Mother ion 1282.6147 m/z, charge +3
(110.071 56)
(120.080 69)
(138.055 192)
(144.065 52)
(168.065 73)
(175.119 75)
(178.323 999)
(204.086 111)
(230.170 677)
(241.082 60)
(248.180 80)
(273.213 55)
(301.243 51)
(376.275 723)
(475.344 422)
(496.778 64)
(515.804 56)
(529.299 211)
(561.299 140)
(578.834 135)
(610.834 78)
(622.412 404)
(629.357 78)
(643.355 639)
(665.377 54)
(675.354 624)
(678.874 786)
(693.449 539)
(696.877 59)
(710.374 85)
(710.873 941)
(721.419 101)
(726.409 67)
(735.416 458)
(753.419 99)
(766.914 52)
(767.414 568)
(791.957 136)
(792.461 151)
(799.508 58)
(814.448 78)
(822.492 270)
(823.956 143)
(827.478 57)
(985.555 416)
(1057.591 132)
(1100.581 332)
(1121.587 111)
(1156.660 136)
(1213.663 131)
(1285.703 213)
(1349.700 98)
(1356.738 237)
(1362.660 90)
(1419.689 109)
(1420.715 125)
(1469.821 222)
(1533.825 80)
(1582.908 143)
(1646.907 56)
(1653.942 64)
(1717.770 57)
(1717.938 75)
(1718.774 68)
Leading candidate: [TMT6plex]-M[Oxidation]K[TMT6plex]EEEVEALLAGQEDS[Phospho]NGC[Methylthio]INYEAFVK[TMT6plex]
Confidence: 0.95
Formula: C154[13C]12H265N35[15N]3O57PS3 | Error: +0.1 ppm | Share of listed intensity explained: 56% | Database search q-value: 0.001 | Protein's organism: Mus musculus
Ion assignments: 376.275 [y1], 475.344 [y2], 622.412 [y3], 693.449 [y4], 822.492 [y5], 985.555 [y6], 496.778 [b4^2], 1121.587 [b5], 561.299 [b5^2], 610.834 [b6^2], 1349.700 [b7], 675.354 [b7^2], 710.873 [b8^2], 1533.825 [b9], 767.414 [b9^2], 1646.907 [b10], 823.956 [b10^2], 1717.938 [b11], 799.508 [b3-CH4SO], 1057.591 [b5-CH4SO], 1156.660 [b6-CH4SO], 1285.703 [b7-CH4SO], 1356.738 [b8-CH4SO], 1469.821 [b9-CH4SO], 1582.908 [b10-CH4SO], 1653.942 [b11-CH4SO], 120.080 [imm F], 230.170 [cleaved tag]

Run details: Species: Mus musculus. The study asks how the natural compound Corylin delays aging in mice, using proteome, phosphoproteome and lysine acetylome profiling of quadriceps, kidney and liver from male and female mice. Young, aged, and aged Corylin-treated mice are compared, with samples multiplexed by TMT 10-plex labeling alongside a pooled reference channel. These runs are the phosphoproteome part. The sample: strain: C57BL/6J; material: quadriceps muscle; extract: TiO2 phosphopeptide enrichment (acetyl-lysine flow-through); sex: female; mixed groups: young, aged, aged + Corylin, pooled reference. Enzyme: trypsin. The instrument was Orbitrap Fusion Lumos.